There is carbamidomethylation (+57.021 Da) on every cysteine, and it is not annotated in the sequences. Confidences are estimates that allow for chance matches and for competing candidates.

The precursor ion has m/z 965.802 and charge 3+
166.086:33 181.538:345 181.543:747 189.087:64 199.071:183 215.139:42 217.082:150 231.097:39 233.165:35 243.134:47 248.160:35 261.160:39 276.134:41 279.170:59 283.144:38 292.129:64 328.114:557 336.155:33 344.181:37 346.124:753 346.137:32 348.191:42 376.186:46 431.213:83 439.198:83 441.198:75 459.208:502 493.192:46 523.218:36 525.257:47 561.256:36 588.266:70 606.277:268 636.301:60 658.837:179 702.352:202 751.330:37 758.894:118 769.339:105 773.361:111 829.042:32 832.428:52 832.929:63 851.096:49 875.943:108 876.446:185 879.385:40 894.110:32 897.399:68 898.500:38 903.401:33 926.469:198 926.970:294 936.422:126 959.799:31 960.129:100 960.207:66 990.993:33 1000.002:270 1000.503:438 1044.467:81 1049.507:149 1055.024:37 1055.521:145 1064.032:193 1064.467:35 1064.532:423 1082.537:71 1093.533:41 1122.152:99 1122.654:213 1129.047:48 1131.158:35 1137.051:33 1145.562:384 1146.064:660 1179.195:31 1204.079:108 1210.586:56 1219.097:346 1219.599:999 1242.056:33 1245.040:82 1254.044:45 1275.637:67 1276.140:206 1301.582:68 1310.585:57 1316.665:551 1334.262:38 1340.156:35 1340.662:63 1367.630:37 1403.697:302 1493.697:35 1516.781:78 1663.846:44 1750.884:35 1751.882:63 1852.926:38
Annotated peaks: 248.160 y2, 636.301 y5, 773.361 y6, 936.422 y7, 1049.507 y8, 525.257 y8 2+, 1316.665 y11, 658.837 y11 2+, 1403.697 y12, 702.352 y12 2+, 1516.781 y13, 758.894 y13 2+, 1663.846 y14, 832.428 y14 2+, 1750.884 y15, 875.943 y15 2+, 926.469 y16 2+, 1000.002 y17 2+, 1064.032 y18 2+, 1145.562 y19 2+, 1219.097 y20 2+, 1275.637 y21 2+, 1340.156 y22 2+, 217.082 b2, 346.124 b3, 459.208 b4, 606.277 b5, 769.339 b6, 897.399 b7, 1044.467 b8, 990.993 y17-H2O 2+, 1055.024 y18-H2O 2+, 1055.521 y18-NH3 2+, 1137.051 y19-NH3 2+, 199.071 b2-H2O, 328.114 b3-H2O, 441.198 b4-H2O, 588.266 b5-H2O, 751.330 b6-H2O, 879.385 b7-H2O, 189.087 a2, 431.213 a4, 959.799 precursor-H2O 3+, 960.129 precursor-NH3 3+, 215.139 int(LT), 231.097 int(TE), 233.165 int(IF-CO), 243.134 int(EI), 261.160 int(IF), 276.134 int(QF), 292.129 int(YQ), 336.155 int(FTS), 344.181 int(TEI), 348.191 int(SFL), 439.198 int(FYQ), 832.929 y14 2+ iso1, 876.446 y15 2+ iso1, 926.970 y16 2+ iso1, 1000.503 y17 2+ iso1, 1064.532 y18 2+ iso1, 1146.064 y19 2+ iso1, 1340.662 y22 2+ iso1, 1751.882 y15 iso1
Match: DTEIFYQFTSFLSPGIIYHCDLTK (prob. 99%)
Mods: only the fixed ones | Formula: C135H195N29O40S | Matched intensity: 71% | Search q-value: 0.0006 | Protein match: Prolyl endopeptidase (PREP, P48147) | Species: Homo sapiens | Neutral mass: 2894.384 Da | Stretches of unproven order: D1-T2, P14-I16, C20-L22, T23-K24

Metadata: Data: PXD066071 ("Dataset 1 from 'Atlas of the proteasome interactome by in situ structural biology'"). The analysed material came from Homo sapiens. In situ photo-crosslinking (SDA, UV) of HCT116 cells with a tagged proteasome subunit, followed by pull-down and crosslinking mass spectrometry to map proteasome interactions. These runs are size-exclusion fractions of enriched crosslinked peptides from the 26S proteasome, measured with a BoxCar method. Sample details: treatment: in situ SDA crosslinking with UV; fraction: SEC fraction 5. Proteins were proteolysed with trypsin. Tandem mass spectra were obtained on Orbitrap Eclipse.